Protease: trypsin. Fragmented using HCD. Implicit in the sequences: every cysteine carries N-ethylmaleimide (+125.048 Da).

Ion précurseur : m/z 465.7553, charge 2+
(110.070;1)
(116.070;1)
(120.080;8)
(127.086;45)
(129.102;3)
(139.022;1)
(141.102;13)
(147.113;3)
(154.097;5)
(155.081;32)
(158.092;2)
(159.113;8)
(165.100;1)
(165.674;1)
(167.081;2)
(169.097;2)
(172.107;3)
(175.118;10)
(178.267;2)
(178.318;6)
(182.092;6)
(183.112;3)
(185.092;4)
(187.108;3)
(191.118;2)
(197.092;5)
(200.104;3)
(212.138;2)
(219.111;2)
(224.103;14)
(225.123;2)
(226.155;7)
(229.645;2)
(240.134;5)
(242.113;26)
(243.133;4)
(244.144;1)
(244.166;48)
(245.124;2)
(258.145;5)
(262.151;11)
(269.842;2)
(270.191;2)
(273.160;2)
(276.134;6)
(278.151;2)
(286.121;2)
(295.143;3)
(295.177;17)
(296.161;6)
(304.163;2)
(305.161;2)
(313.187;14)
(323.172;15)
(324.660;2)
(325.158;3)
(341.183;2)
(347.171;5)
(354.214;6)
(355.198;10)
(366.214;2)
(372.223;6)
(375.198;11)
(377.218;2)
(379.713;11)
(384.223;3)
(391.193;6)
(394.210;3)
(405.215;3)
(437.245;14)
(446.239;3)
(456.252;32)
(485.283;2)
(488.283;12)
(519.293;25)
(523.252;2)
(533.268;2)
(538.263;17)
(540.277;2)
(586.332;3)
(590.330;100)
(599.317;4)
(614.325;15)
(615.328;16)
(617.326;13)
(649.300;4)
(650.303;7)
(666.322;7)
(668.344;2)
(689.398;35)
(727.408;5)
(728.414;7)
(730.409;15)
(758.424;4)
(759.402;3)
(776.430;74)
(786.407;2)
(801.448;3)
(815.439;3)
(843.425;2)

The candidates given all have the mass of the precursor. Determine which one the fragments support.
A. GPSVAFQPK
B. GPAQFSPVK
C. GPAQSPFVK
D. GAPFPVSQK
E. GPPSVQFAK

A

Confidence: secure
What each peak is:
y1 +K 147.113
y2 +P 244.166
y3 +Q 372.223
y4 +F 519.293
y5 +A 590.330
y6 +V 689.398
y7 +S 776.430
y8²⁺ +P 437.245
b2 +GP 155.081
b3 +S 242.113
b4 +V 341.183
y1-H2O 129.102
y2-H2O 226.155
y3-H2O 354.214
y3-NH3 355.198
y7-H2O 758.424
y7-NH3 759.402
y7-H2O²⁺ 379.713
b3-H2O 224.103
b4-H2O 323.172
b5-H2O 394.210
a2 127.086
a4 313.187
internal SV-CO 159.113
internal PS-H2O 167.081
internal SV-H2O 169.097
internal PS 185.092
internal SV 187.108
internal AF-CO 191.118
internal AF 219.111
internal SVA-H2O 240.134
internal SVA 258.145
internal FQ 276.134
internal AFQ 347.171
internal SVAF 405.215
internal VAFQ 446.239
imm F 120.080
Probable second peptide in the scan: LRQSELQFESR, 3+, precursor 464.91. Ions: y1 175.118, y2 262.151, b2 270.191, y3 391.193, b4 485.283, y4 538.263, b5 614.325, y5 666.322, b6 727.408